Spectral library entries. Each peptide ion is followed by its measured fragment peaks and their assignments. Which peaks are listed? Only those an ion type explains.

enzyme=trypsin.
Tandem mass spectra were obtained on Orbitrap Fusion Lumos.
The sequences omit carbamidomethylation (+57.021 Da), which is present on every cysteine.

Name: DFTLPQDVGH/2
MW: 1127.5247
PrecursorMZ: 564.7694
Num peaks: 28
110.071 3 immonium H
120.081 5 immonium F
156.076 9 y1
187.144 6 TL-CO internal
197.128 2 TL-H2O internal
213.098 12 y2
215.138 2 TL internal
226.118 6 PQ internal
235.107 48 a2
263.102 26 b2
312.166 10 y3
318.144 7 y6-NH3(2+)
336.154 3 a3
341.145 19 PQD internal
346.139 48 b3-H2O
364.149 25 b3
427.192 12 y4
440.213 14 PQDV internal
459.223 4 b4-H2O
497.235 8 PQDVG internal
537.238 2 y5-H2O
538.225 4 y5-NH3
555.252 4 y5
634.292 6 y6-H2O
652.303 100 y6
747.374 1 y7-H2O
765.387 8 y7
866.436 7 y8
Match confidence: 99%

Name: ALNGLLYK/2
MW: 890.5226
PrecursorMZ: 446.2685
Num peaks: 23
129.102 16 y1-H2O
130.086 6 y1-NH3
136.076 10 immonium Y
144.077 2 NG-CO internal
147.112 16 y1
157.133 100 a2
172.071 9 NG internal
185.128 16 b2
227.175 2 LL internal
228.134 2 LN internal
284.196 6 GLL internal
285.155 49 LNG internal
292.165 4 y2-H2O
310.175 41 y2
338.179 2 b4-H2O
398.239 17 LNGL internal
423.258 23 y3
536.345 3 y4
593.364 19 y5
690.380 15 y6-NH3
707.406 58 y6
803.468 2 y7-NH3
820.489 5 y7
Match confidence: 99%

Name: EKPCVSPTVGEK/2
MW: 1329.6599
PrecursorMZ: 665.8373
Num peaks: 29
102.054 2 a1
129.102 43 y1-H2O
130.086 3 y1-NH3
147.113 7 y1
226.155 1 KP internal
230.095 9 PC-CO internal
240.134 25 b2-H2O
258.090 25 PC internal
258.141 4 b2
276.154 2 y2
333.176 9 y3
347.137 1 CVS internal
355.197 1 b3
357.159 7 PCV internal
432.247 4 y4
444.191 5 PCVS internal
484.242 2 PTVGE internal
488.739 2 y9(2+)
601.318 4 y11(2+)
612.330 1 y6-H2O
614.298 2 b5
630.345 22 y6
642.294 2 PCVSPT internal
699.359 2 y7-H2O
717.376 24 y7
816.443 24 y8
976.474 21 y9
1055.516 1 b10
1073.527 100 y10
Match confidence: 99%

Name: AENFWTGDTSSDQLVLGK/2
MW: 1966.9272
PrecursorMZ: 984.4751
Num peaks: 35
120.080 17 immonium F
129.102 18 y1-H2O
130.086 9 y1-NH3
147.112 17 y1
159.091 75 immonium W
173.092 27 a2
186.123 8 y2-H2O
201.086 53 b2
204.134 60 y2
226.082 8 EN-H2O internal
234.123 50 NF-CO internal
244.090 19 EN internal
262.118 17 NF internal
297.120 8 b3-H2O
306.157 8 FW-CO internal
315.129 100 b3
317.217 66 y3
334.155 10 FW internal
357.177 9 DQL internal
391.157 7 ENF internal
416.285 35 y4
434.201 48 a4
448.198 13 NFW internal
462.196 32 b4
529.368 14 y5
620.280 8 a5
640.398 10 y6-NH3
648.273 26 b5
657.432 23 y6
749.325 9 b6
946.517 18 y9
1047.570 20 y10
1219.624 29 y12
1320.651 86 y13
1506.745 23 y14
Match confidence: 99%

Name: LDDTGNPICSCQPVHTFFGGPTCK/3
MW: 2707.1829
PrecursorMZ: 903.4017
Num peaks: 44
110.071 10 immonium H
129.102 6 y1-H2O
133.043 14 immonium C(cam)
147.112 5 y1
183.149 35 PI-CO internal
189.087 8 DT-CO internal
201.123 11 a2
211.144 13 PI internal
217.081 16 DT internal
229.118 14 b2
231.061 6 DD internal
248.069 10 CS internal
273.119 14 y5-NH3(2+)
289.096 7 CQ internal
289.133 6 y2-H2O
307.144 30 y2
314.098 7 DDT-H2O internal
332.109 9 DDT internal
344.145 18 b3
371.174 24 PIC internal
388.147 6 DTGN internal
408.101 7 CSC internal
427.183 6 b4-H2O
458.206 7 PICS internal
484.206 9 b5-H2O
502.215 5 b5
505.244 20 y4
536.154 7 CSCQ internal
562.262 14 y5
599.231 13 b6-NH3
616.259 9 b6
619.285 45 y6
746.296 18 PICSCQ internal
766.353 39 y7
913.421 35 y8
1014.471 50 y9
1133.513 13 y10-H2O
1151.527 63 y10
1329.628 18 y12-H2O
1347.645 100 y12
1458.678 11 y13-NH3
1722.769 21 y15
1865.777 22 y16-NH3
2075.933 14 y18-NH3
Match confidence: 99%